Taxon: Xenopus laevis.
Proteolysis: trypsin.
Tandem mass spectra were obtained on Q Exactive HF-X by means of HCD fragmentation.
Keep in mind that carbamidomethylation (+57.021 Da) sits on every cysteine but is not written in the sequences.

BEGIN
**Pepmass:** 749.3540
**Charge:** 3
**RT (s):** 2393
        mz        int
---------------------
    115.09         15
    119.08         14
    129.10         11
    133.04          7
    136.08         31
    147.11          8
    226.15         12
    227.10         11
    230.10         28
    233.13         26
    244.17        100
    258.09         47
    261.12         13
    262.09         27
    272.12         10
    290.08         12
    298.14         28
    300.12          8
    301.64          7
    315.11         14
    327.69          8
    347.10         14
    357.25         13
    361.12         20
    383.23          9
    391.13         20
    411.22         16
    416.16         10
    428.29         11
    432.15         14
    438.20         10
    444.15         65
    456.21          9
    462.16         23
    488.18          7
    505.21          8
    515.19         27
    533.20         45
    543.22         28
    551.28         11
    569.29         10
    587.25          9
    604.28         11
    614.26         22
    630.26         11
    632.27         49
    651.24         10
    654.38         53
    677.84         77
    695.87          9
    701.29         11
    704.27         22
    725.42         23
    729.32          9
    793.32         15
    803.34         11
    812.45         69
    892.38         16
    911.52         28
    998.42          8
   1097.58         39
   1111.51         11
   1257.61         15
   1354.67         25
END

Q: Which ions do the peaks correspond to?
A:
- 147.11: y1
- 244.17: y2
- 357.25: y3
- 428.29: y4
- 654.38: y6
- 327.69: y6++
- 725.42: y7
- 812.45: y8
- 911.52: y9
- 1097.58: y11
- 1257.61: y12
- 1354.67: y13
- 677.84: y13++
- 262.09: b2
- 391.13: b3
- 462.16: b4
- 533.20: b5
- 632.27: b6
- 729.32: b7
- 892.38: b8
- 129.10: y1-H2O
- 226.15: y2-H2O
- 444.15: b4-H2O
- 515.19: b5-H2O
- 614.26: b6-H2O
- 505.21: a5
- 604.28: a6
- 227.10: internal PE
- 230.10: internal PC-CO
- 233.13: internal PY-CO
- 258.09: internal PC
- 261.12: internal PY
- 272.12: internal EAA
- 290.08: internal CE
- 298.14: internal APE
- 315.11: internal PCG
- 347.10: internal CGE
- 361.12: internal CEA
- 411.22: internal PEAL
- 432.15: internal CEAA
- 543.22: internal PCGEV
- 630.26: internal PCGEVS
- 704.27: internal PYPCGE
- 133.04: C(cam) immonium
- 136.08: Y immonium

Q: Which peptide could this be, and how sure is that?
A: TCEAAVPYPCGEVSAPEALPK 99%

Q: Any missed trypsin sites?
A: Zero.

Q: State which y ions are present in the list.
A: y1, y2, y3, y4, y6, y7, y8, y9, y11, y12 and y13.

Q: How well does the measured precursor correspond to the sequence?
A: Theoretical m/z = 749.3538, thus error = +0.3 ppm.